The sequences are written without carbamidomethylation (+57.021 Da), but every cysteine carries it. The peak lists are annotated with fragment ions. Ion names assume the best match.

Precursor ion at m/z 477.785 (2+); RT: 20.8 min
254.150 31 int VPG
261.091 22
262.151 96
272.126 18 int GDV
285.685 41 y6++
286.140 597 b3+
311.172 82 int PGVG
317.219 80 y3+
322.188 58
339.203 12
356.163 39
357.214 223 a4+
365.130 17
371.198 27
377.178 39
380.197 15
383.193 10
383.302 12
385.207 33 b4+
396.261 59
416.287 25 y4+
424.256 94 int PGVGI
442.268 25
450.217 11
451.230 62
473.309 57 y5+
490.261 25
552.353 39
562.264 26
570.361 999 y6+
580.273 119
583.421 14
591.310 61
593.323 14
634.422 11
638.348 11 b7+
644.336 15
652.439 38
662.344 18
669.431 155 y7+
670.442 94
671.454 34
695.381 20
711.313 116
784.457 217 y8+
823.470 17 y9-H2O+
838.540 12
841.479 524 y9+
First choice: LGDVPGVGIK, probability 99%
Modifications: none
Elemental formula: C43H75N11O13
Theoretical neutral mass: 953.5546 Da
Explained intensity: 73%
Organism: Myxococcus xanthus
Order taken from the database: G8-K10

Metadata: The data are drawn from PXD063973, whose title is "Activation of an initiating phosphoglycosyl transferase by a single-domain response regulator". Source species: Myxococcus xanthus DK 1622. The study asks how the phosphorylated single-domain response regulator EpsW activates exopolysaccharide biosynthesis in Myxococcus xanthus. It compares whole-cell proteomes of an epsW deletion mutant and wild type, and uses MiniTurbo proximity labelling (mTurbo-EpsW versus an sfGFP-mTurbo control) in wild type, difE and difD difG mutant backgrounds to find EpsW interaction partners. Sample details: strain: DK1622 background; material: cells. Enzymatic digestion was performed using trypsin. The peptide ions were fragmented by HCD; the mass spectrometer was Orbitrap Exploris 480.